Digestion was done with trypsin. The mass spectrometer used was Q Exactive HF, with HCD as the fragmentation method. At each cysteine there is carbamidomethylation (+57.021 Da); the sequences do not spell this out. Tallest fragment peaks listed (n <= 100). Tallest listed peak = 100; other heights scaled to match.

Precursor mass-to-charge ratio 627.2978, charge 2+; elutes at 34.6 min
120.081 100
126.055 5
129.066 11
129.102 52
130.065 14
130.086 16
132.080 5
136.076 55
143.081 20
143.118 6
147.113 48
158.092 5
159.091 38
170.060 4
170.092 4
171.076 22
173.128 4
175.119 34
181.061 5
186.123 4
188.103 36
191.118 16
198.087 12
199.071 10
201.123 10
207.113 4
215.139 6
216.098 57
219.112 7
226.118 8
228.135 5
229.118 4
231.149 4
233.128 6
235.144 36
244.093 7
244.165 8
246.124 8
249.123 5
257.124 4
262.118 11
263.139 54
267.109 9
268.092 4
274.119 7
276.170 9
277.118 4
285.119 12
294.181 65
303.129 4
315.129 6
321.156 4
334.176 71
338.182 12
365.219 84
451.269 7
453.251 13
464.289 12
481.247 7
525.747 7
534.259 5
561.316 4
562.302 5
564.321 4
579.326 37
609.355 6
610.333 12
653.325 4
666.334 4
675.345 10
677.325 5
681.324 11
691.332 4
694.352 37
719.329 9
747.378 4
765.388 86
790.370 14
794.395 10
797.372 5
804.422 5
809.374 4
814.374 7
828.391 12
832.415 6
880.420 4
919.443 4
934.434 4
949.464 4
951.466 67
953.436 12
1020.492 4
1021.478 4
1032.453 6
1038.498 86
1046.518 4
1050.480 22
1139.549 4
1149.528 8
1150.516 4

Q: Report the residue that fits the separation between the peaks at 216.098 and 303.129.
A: Observed 87.031, residue mass 87.032, matched to serine (S).

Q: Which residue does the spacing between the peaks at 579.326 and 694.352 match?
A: The separation is 115.026, consistent with aspartate (D) at residue mass 115.027.

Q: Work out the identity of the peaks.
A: 175.119 -> y1 +R | 338.182 -> y2 +Y | 451.269 -> y3 +L | 579.326 -> y4 +Q | 694.352 -> y5 +D | 765.388 -> y6 +A | 951.466 -> y7 +W | 1038.498 -> y8 +S | 1139.549 -> y9 +T | 216.098 -> b2 +NT | 303.129 -> b3 +S | 158.092 -> y1-NH3 | 321.156 -> y2-NH3 | 561.316 -> y4-H2O | 562.302 -> y4-NH3 | 677.325 -> y5-NH3 | 747.378 -> y6-H2O | 934.434 -> y7-NH3 | 1020.492 -> y8-H2O | 1021.478 -> y8-NH3 | 198.087 -> b2-H2O | 199.071 -> b2-NH3 | 285.119 -> b3-H2O | 188.103 -> a2 | 315.129 -> int ADQ | 136.076 -> immonium Y | 159.091 -> immonium W

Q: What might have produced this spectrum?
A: NTSWADQLYR (99%)

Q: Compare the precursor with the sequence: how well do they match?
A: Referenced to the computed m/z of 627.2991, the error is -2.1 ppm.

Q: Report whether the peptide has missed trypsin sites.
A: Missed cleavages: none.